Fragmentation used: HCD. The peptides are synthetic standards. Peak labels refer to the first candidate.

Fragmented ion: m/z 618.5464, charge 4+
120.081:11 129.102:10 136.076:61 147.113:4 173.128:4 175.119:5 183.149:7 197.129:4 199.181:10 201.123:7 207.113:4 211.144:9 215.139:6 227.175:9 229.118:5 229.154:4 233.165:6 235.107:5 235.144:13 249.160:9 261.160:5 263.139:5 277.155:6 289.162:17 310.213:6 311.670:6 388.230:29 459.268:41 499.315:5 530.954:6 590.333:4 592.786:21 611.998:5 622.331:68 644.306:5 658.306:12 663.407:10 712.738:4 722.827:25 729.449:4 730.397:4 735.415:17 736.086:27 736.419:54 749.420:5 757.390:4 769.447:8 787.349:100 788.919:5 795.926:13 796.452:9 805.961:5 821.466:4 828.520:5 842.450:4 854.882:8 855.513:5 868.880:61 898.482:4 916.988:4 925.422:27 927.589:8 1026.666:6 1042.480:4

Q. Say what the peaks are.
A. imm(F) at 120.081 | imm(Y) at 136.076 | y1 at 175.119 | YA-CO internal at 207.113 | YA internal at 235.107 | YL-CO internal at 249.160 | YL internal at 277.155 | y3 at 289.162 | y6^2 at 311.670 | y4 at 388.230 | y5 at 459.268 | b10^2 at 592.786 | y6 at 622.331 | y11^2 at 644.306 | b11^2 at 658.306 | b12^2 at 722.827 | y7 at 735.415 | b13^2 at 787.349 | b14^2 at 868.880 | y8 at 898.482 | b15^2 at 925.422 | b17^2 at 1042.480

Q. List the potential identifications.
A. NC[Carbamidomethyl]REHFVLGAMEEYLYAVGGR (prob. 99%)

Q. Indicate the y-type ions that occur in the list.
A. y1, y3, y4, y5, y6, y7, y8 and y11.

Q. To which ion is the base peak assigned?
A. m/z 787.349: b13^2, the first 13 residues (NCREHFVLGAMEE), charge 2+.

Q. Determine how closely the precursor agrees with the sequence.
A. The error is +1.7 ppm, given a calculated m/z of 618.5453.

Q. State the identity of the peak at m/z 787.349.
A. It is b13^2 at m/z 787.349: the first 13 residues (NCREHFVLGAMEE), charge 2+.